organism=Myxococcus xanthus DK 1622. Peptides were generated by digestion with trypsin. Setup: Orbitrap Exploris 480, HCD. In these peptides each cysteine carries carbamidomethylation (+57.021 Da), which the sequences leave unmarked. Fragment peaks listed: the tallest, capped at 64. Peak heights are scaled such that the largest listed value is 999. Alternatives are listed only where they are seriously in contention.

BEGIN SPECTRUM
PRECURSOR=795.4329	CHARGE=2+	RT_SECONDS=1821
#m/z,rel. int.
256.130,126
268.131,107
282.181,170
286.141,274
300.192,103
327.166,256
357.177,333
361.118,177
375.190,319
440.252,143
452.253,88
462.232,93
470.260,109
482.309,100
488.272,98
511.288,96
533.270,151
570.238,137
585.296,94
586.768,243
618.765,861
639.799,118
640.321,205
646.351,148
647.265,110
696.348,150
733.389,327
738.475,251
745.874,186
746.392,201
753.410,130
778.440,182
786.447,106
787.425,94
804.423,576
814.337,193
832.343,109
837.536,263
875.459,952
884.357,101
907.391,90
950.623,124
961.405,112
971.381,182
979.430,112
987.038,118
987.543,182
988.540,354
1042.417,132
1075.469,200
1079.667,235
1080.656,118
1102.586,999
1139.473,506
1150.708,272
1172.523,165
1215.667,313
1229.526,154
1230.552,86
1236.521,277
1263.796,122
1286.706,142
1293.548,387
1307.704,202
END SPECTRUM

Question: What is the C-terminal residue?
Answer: Arginine, symbol R.

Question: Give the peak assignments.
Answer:
y4 462.232
y5 533.270
y6 646.351
y7 733.389
y8 804.423
y9 875.459
y10 988.540
y11 1102.586
b4 375.190
b5 488.272
b8 786.447
b13 1215.667
b14 1286.706
b3-H2O 286.141
b4-H2O 357.177
b5-H2O 470.260
b6-NH3 585.296

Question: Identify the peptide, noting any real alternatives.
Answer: TTTAINLAASLASAER (strong)
Likely also present: ACEAEGLTFIGPPASAM(+15.99)DSMGEK [z=3] - b3 361.118, y8 884.357, y9 971.381, y10 1042.417, y11 1139.473, y12 1236.521, y13 1293.548